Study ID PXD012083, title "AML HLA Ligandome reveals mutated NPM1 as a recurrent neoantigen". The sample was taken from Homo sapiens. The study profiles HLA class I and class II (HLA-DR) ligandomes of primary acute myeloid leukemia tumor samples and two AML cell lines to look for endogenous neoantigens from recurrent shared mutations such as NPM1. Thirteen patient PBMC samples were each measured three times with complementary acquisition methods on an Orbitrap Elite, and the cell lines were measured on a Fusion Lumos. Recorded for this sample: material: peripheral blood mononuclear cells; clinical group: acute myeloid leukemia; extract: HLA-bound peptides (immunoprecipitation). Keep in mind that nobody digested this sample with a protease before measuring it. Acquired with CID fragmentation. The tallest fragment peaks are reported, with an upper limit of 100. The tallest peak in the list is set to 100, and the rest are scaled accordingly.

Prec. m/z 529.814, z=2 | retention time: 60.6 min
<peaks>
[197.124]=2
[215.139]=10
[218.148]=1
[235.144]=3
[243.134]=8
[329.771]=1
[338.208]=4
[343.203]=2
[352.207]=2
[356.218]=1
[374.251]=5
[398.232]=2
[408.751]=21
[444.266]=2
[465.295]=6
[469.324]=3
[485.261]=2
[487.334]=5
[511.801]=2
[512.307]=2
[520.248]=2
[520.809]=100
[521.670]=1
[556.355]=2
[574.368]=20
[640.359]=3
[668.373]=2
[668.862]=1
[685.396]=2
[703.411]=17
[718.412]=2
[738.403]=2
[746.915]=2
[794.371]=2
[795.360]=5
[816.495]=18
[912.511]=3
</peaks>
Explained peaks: 218.148: y2, 374.251: y3, 487.334: y4, 574.368: y5, 703.411: y6, 352.207: y6^2+, 816.495: y7, 408.751: y7^2+, 465.295: y8^2+, 243.134: b2, 356.218: b3, 485.261: b4, 912.511: b8, 469.324: y4-H2O, 556.355: y5-H2O, 685.396: y6-H2O, 343.203: y6-H2O^2+, 338.208: b3-H2O, 215.139: a2, 520.809: prec-H2O^2+
Candidate sequences:
#1 EILESIRAK	almost certain
Elemental formula: C46H83N13O15
Bonds covered: 8 of 8
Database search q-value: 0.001
Taxon: Homo sapiens
Order not shown by the fragments: none